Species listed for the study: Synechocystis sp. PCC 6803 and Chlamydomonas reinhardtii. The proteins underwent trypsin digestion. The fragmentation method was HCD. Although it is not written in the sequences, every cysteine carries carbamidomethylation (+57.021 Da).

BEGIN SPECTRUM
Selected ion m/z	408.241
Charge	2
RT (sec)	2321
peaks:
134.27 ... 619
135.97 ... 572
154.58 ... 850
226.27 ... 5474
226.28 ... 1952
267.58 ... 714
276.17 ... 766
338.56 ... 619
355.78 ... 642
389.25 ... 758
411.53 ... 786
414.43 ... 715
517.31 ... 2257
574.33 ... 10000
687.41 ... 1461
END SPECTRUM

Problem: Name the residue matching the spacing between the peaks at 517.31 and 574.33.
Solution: Gap 57.02: glycine (G), residue mass 57.02.

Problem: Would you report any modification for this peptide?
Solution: No reportable modification.

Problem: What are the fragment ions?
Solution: {"y2": 276.17, "y3": 389.25, "y5": 517.31, "y6": 574.33, "y7": 687.41}

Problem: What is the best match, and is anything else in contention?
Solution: GALGGALTR
How sure: almost certain, 99%

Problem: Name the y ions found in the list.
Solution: y2, y3, y5, y6 and y7.